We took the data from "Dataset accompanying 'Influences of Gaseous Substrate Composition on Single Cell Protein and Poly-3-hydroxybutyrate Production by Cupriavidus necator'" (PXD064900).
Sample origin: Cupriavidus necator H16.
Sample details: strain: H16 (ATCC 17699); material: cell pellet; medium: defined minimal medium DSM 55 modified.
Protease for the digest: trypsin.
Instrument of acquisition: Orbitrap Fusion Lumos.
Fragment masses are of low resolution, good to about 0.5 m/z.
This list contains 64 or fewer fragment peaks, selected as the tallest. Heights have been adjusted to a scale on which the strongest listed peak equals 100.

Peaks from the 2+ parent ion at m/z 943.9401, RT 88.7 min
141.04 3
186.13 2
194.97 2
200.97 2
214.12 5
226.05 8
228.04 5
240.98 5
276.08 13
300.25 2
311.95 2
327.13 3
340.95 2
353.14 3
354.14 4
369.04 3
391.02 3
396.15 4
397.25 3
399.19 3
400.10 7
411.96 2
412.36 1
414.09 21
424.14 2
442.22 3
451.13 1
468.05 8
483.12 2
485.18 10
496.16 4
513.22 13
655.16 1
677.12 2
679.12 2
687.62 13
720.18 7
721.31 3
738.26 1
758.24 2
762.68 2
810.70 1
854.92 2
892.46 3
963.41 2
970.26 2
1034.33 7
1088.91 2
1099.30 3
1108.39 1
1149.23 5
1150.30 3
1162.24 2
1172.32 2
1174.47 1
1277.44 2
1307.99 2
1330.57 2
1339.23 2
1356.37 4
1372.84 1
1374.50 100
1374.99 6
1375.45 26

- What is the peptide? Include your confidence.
  ADLNVPQDAAGDITDDTR [very strong]

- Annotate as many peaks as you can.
  - y2, 276.08
- y3, 391.02
- b4-H2O, 396.15
- b4, 414.09
- a5, 485.18
- b5-NH3, 496.16
- b5, 513.22
- y13 2+, 687.62
- y8, 892.46
- y9, 963.41
- y13-H2O, 1356.37
- y13, 1374.50

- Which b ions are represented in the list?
  b4 and b5.